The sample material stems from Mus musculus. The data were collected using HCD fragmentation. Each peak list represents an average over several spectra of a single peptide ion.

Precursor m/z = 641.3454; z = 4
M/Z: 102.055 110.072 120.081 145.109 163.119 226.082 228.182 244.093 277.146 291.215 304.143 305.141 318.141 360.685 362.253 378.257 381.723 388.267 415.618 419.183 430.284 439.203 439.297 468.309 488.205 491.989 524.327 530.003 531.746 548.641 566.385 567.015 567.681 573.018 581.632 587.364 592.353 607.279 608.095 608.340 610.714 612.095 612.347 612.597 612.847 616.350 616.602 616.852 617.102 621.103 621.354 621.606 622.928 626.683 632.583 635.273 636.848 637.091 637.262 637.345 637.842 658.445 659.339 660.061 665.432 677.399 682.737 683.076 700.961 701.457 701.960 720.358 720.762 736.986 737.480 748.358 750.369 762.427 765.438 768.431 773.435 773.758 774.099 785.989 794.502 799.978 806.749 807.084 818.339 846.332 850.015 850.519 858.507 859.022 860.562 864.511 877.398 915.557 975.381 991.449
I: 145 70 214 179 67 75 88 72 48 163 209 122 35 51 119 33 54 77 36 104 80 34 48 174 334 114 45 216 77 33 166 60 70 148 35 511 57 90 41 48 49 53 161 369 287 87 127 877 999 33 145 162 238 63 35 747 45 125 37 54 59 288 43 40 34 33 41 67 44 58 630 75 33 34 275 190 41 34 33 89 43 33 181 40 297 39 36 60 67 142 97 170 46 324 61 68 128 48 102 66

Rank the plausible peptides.
[iTRAQ4plex]-C[Carbamidomethyl]NS[Phospho]FIENASALK[iTRAQ4plex]K[iTRAQ4plex]PQAK[iTRAQ4plex], probability 99%

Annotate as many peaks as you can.
imm. E 102.055; imm. F 120.081; whole tag 145.109; EN-H2O internal 226.082; EN internal 244.093; a1 277.146; y1 291.215; b1 305.141; y2 362.253; y7+++ 415.618; b2 419.183; y5++ 430.284; y8+++ 439.297; y9+++ 468.309; b3-H3PO4 488.205; y10+++ 491.989; y11+++ 530.003; y6++ 566.385; y12+++ 573.018; y4 587.364; y13+++ 610.714; p-H3PO4++++ 616.852; p-H3PO4++++ iso1 617.102; y7++ 622.928; b4-H3PO4 635.273; p-H2O++++ 636.848; p-NH3++++ 637.091; p-NH3++++ iso1 637.345; y8++ 658.445; b13+++ 659.339; y9++ 701.960; y10++ 737.480; b5-H3PO4 748.358; y11-NH3++ 785.989; y11++ 794.502; a5 818.339; b5 846.332; y12-H2O++ 850.015; y12-NH3++ 850.519; y12++ 859.022; b6-H3PO4 877.398; y13++ 915.557; b6 975.381; b7-H3PO4 991.449